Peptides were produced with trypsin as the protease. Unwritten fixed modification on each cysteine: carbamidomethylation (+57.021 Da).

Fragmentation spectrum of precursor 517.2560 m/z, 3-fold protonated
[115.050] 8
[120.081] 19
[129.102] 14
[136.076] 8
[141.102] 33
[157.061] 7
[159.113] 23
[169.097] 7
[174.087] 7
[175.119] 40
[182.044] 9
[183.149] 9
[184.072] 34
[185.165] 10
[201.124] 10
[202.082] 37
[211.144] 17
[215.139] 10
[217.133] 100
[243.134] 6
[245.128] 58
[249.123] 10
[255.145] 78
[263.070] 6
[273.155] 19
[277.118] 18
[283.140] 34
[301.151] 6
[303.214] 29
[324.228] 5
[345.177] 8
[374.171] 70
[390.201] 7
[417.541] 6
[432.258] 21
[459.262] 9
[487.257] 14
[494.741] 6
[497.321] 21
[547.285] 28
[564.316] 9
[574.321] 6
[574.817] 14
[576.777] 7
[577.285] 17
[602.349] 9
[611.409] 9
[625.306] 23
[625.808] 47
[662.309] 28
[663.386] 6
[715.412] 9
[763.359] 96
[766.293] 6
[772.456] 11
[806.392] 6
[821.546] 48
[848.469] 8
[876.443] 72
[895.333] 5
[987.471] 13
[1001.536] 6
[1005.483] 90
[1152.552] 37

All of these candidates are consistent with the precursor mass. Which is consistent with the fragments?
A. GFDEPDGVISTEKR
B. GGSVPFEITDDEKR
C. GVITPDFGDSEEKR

Answer: B (GGSVPFEITDDEKR).

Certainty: secure
Marked peaks:
b2 115.050
F immonium 120.081
a3 174.087
y1 175.119
b3-H2O 184.072
b3 202.082
int(IT) 215.139
int(PF-CO) 217.133
int(EI) 243.134
int(PF) 245.128
int(FE-CO) 249.123
a4 273.155
int(FE) 277.118
b4-H2O 283.140
b4 301.151
y2 303.214
int(PFE) 374.171
int(FEI) 390.201
y3 432.258
int(PFEI) 487.257
y4 547.285
y9++ 576.777
y10++ 625.306
y5 662.309
y6 763.359
y7 876.443
y8-H2O 987.471
y8 1005.483
y9 1152.552